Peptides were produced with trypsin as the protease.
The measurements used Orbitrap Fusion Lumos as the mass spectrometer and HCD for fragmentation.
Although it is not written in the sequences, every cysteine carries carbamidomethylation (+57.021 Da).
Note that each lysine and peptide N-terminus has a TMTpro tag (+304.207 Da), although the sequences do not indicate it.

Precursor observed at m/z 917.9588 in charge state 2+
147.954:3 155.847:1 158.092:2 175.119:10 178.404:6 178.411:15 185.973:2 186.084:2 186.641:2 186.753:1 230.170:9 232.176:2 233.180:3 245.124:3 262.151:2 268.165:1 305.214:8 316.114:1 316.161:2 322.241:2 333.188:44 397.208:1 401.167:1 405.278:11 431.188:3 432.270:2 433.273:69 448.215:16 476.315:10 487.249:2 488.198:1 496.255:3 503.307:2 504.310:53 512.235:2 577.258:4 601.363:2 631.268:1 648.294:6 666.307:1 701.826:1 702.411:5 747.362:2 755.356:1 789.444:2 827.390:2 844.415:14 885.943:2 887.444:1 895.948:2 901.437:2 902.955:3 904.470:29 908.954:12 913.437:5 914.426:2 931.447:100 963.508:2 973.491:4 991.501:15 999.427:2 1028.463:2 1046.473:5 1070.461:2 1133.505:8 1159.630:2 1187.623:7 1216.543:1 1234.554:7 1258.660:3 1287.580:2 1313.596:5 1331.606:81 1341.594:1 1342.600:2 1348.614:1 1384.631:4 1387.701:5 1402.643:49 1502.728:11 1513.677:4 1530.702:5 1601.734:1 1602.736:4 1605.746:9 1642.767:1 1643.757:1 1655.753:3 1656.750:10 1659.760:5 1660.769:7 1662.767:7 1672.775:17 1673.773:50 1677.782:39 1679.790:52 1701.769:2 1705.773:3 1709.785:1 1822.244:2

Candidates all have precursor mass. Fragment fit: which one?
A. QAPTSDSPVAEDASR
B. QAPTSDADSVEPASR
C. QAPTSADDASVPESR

Result: A, QAPTSDSPVAEDASR.

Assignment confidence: near certain, 99%
Matched peaks:
| m/z | ion |
|---|---|
| 158.092 | y1-NH3 |
| 175.119 | y1 |
| 245.124 | y2-NH3 |
| 262.151 | y2 |
| 268.165 | int PVA |
| 305.214 | intact tag |
| 316.114 | int AED |
| 316.161 | y3-NH3 |
| 333.188 | y3 |
| 397.208 | int PVAE |
| 401.167 | int PTSD |
| 405.278 | a1 |
| 431.188 | y4-NH3 |
| 433.273 | b1 |
| 448.215 | y4 |
| 476.315 | a2 |
| 488.198 | int PTSDS |
| 504.310 | b2 |
| 512.235 | int PVAED |
| 577.258 | y5 |
| 601.363 | b3 |
| 631.268 | y6-NH3 |
| 648.294 | y6 |
| 666.307 | y13++ |
| 701.826 | y14++ |
| 702.411 | b4 |
| 747.362 | y7 |
| 789.444 | b5 |
| 827.390 | y8-NH3 |
| 844.415 | y8 |
| 887.444 | b6-NH3 |
| 904.470 | b6 |
| 908.954 | p-H2O++ |
| 913.437 | y9-H2O |
| 914.426 | y9-NH3 |
| 931.447 | y9 |
| 963.508 | a7 |
| 973.491 | b7-H2O |
| 991.501 | b7 |
| 1028.463 | y10-H2O |
| 1046.473 | y10 |
| 1133.505 | y11 |
| 1159.630 | a9 |
| 1187.623 | b9 |
| 1216.543 | y12-H2O |
| 1234.554 | y12 |
| 1258.660 | b10 |
| 1313.596 | y13-H2O |
| 1331.606 | y13 |
| 1384.631 | y14-H2O |
| 1387.701 | b11 |
| 1402.643 | y14 |
| 1502.728 | b12 |
| 1643.757 | b14-NH3 |